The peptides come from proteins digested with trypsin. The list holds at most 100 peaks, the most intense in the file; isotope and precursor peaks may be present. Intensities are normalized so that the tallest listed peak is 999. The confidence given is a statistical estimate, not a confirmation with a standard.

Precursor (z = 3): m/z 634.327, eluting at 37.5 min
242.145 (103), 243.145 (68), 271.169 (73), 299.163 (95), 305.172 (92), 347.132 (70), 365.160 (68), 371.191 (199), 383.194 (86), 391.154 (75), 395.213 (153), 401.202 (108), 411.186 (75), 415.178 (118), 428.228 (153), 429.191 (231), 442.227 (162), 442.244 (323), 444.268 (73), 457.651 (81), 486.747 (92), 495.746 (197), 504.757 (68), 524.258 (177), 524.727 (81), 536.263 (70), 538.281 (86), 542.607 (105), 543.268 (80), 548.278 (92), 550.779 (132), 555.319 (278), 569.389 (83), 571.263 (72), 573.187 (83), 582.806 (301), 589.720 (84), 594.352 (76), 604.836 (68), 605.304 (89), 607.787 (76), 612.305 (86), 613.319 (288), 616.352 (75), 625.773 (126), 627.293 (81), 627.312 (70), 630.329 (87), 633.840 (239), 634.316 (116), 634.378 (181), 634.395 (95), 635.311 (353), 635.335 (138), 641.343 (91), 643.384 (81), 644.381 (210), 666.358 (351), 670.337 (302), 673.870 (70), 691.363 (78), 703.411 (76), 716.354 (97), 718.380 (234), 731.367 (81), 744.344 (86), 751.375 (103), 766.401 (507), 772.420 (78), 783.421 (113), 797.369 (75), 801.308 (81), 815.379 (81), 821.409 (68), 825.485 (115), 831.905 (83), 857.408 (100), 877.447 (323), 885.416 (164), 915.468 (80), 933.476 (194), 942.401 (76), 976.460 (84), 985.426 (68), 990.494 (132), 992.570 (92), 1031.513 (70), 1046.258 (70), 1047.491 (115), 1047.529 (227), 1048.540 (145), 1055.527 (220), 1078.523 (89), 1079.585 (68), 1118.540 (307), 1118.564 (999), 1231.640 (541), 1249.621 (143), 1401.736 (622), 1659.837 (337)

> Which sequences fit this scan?
1) AAVEEGIIAGGGSAYIHASK (secure)

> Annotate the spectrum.
1118.564 [y12]; 1401.736 [y15]; 1231.640 [y13]; 1659.837 [y17]; 442.244 [y4]; 670.337 [b7]; 555.319 [y5]; 718.380 [y6]; 1047.529 [y11]; 371.191 [b4]; 495.746 [y10^2]; 933.476 [y9]; 524.258 [y11^2]; 395.213 [y7^2]; 1048.540 [y11 13C]; 550.779 [y12-18^2]; 990.494 [y10]; 415.178 [internal VEEG]; 783.421 [b8]; 242.145 [b3]; 486.747 [y10-18^2]; 915.468 [y19^2]; 821.409 [y17-18^2]

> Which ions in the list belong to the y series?
y4, y5, y6, y7, y9, y10, y11, y12, y13, y15, y17 and y19.

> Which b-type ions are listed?
b3, b4, b7 and b8.